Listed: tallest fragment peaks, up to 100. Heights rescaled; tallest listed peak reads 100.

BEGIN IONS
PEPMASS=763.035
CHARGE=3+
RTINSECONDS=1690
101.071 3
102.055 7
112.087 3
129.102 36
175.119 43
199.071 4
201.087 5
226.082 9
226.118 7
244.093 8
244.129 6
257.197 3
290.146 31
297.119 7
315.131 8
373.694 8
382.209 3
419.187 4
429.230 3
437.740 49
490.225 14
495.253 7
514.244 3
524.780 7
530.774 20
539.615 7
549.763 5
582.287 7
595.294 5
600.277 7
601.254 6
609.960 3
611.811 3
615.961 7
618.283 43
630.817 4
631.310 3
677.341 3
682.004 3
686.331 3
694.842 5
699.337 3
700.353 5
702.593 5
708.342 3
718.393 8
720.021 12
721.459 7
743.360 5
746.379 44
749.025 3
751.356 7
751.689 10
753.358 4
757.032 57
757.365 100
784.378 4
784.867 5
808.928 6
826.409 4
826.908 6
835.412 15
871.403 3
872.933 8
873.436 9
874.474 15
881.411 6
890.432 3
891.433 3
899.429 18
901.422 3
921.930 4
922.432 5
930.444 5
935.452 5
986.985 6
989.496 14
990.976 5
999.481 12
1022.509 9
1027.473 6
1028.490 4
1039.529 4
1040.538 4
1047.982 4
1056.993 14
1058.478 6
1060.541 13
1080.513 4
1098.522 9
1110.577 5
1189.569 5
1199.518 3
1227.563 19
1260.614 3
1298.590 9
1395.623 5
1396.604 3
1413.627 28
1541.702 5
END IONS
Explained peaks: 757.365 = precursor-NH3^3, 757.032 = precursor-H2O^3, 437.740 = y7^2, 746.379 = y6, 618.283 = y5, 175.119 = y1, 290.146 = y2, 1413.627 = b13, 530.774 = y9^2, 1227.563 = b11, 899.429 = b8, 835.412 = b15^2, 874.474 = y7, 989.496 = y8, 490.225 = y4, 1056.993 = b19^2, 1060.541 = y9, 999.481 = b18^2, 720.021 = y19^3, 1098.522 = b10, 1298.590 = b12, 873.436 = y15^2+i, 226.082 = b2-H2O, 1022.509 = y18^2, 373.694 = y6^2, 244.093 = b2, 315.131 = b3, 872.933 = y15^2, 600.277 = y5-H2O, 102.055 = a1, 495.253 = y8^2, 297.119 = b3-H2O, 1027.473 = b9, 601.254 = y5-NH3, 881.411 = b8-H2O, 244.129 = int(DK), 826.908 = b15-NH3^2, 986.985 = y17^2, 990.976 = b18-NH3^2, 1395.623 = b13-H2O, 1189.569 = y10, 1541.702 = b14, 694.842 = y12^2, 595.294 = y10^2, 930.444 = y16^2, 201.087 = int(AE), 549.763 = b10^2, 922.432 = y16-NH3^2+i, 753.358 = b7-NH3, 1047.982 = b19-H2O^2, 1080.513 = b10-H2O, 419.187 = y3, 630.817 = y11^2, 921.930 = y16-NH3^2, 826.409 = b15-H2O^2, 257.197 = int(KK), 101.071 = imm(Q), 890.432 = b16-H2O^2, 699.337 = b6, 682.004 = y18^3, 686.331 = y12-NH3^2, 1260.614 = y11, 1396.604 = b13-NH3, 429.230 = y7-NH3^2, 514.244 = b9^2, 112.087 = imm(R-NH3)
Leading candidate: ENAIDRAEQAEADKKQAEDR, 0.99
Modifications: none | Chemical formula: C91H151N31O38 | Monoisotopic mass: 2286.0836 Da | Protein match: Tropomyosin beta chain (TPM2, P07951) | Protein's organism: Homo sapiens | Precursor neutral mass: 2286.083 Da | Residues whose order the peaks leave open: A7-E8

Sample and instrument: The analysed material came from Homo sapiens. Experimental condition: run type: fraction series; material: ureter tissue; clinical group: healthy; extract: whole tissue protein extract, OFFGel isoelectric focusing prefractionation, tryptic digest; method: Q Exactive, 120 min reversed-phase gradient, DDA; fraction: OFFGel fraction 2. Protease for the digest: trypsin. Peptides were fragmented with HCD.